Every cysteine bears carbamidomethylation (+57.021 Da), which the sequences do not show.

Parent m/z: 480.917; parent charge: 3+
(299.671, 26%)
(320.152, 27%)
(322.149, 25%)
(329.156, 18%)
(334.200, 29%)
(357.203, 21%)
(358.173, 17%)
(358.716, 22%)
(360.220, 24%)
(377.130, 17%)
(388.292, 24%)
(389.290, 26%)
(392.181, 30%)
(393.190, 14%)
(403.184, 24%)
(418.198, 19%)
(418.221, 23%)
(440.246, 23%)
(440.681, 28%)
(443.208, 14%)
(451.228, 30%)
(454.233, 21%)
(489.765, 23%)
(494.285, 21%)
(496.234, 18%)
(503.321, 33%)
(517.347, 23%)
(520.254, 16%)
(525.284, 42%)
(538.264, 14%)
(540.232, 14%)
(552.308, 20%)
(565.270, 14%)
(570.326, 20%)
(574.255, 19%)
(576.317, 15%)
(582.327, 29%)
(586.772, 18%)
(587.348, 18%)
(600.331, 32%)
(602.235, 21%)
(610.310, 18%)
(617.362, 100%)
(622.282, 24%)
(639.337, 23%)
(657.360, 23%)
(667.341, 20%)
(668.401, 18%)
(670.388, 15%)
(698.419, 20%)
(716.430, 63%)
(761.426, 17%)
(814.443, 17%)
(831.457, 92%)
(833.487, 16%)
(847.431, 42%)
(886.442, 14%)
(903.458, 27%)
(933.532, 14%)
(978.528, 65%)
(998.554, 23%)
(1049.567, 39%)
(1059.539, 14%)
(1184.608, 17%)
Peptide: YDLAFDVNDKIK
Chance of being right: 0.99
Molecular formula: C66H101N15O21 | Bond coverage: 8 of 11 | Measured neutral mass: 1439.729 Da | Residues the ladder does not order: D2-L3, K10-K12
Peak assignments:
388.292  y3
503.321  y4
617.362  y5
716.430  y6
358.716  y6²⁺
831.457  y7
978.528  y8
489.765  y8²⁺
1049.567  y9
525.284  y9²⁺
639.337  y11²⁺
392.181  b3
600.331  y5-NH3
698.419  y6-H2O
358.173  internal-NDK

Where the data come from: The sample derives from Flavobacterium johnsoniae. Sample conditions: medium: CYE medium. Protease: trypsin. The instrument in this experiment was timsTOF Pro.